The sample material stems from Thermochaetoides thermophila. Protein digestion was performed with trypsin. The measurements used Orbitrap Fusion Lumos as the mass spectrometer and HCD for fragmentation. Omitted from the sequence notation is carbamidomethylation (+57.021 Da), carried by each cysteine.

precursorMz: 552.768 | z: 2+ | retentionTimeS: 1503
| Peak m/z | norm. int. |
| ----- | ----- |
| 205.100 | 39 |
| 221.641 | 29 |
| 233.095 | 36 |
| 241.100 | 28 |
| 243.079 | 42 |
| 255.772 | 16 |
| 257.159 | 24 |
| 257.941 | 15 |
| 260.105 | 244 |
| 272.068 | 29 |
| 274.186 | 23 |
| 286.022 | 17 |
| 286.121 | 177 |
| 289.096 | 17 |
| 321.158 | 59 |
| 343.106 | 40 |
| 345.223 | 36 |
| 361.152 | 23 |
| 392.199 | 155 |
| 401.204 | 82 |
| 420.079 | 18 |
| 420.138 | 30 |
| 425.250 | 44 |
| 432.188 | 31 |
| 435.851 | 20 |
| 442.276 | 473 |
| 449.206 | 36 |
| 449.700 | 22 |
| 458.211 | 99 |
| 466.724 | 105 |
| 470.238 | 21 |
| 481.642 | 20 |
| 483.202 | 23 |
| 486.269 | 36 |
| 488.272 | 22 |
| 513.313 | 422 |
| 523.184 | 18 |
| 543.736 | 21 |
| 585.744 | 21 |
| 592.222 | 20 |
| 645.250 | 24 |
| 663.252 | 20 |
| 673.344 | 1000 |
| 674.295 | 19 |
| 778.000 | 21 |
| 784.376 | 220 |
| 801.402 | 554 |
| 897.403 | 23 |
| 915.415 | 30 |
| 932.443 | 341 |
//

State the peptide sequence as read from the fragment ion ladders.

Precursor (2+) at m/z 552.768: neutral mass 1103.521 Da.

The y ladder begins at 19.018 (water plus a proton) and is read from the C-terminus:
y2 274.186: +255.168 = a gap (could be R + V, in either order)
y3 345.223: +71.037 = A
y4 442.276: +97.053 = P
y5 513.313: +71.037 = A
y6 673.344: +160.031 = C(+57.02)
y7 801.402: +128.058 = Q
y8 932.443: +131.041 = M
Gap from the last y ion to MH+: 172.09 = a gap (could be A + T, in either order)

Starting from a proton (1.007), the b series reads from the N-terminus:
b ion 432.188: +431.181 = residues not identified by this step
b ion 592.222: +160.034 = C(+57.02)
b ion 663.252: +71.030 = A

Result: <gap 172.09>MQCAPA<gap 255.168>, incomplete where a mass is shown.

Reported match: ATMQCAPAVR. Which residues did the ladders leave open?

Gap 172.09 -> AT (172.085)
Gap 255.168 -> VR (255.170)
Peptide mass: 1103.522 Da (calculated).

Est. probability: 0.99
Peak labels: 205.10 = int(TM-CO); 233.10 = int(TM); 257.16 = y5++; 260.11 = int(MQ); 274.19 = y2; 286.12 = b3-H2O; 289.10 = int(QC); 345.22 = y3; 361.15 = int(TMQ); 401.20 = y7++; 420.14 = int(MQC); 425.25 = y4-NH3; 432.19 = b4; 442.28 = y4; 458.21 = y8-NH3++; 466.72 = y8++; 513.31 = y5; 592.22 = b5; 645.25 = b6-H2O; 663.25 = b6; 673.34 = y6; 784.38 = y7-NH3; 801.40 = y7; 915.42 = y8-NH3; 932.44 = y8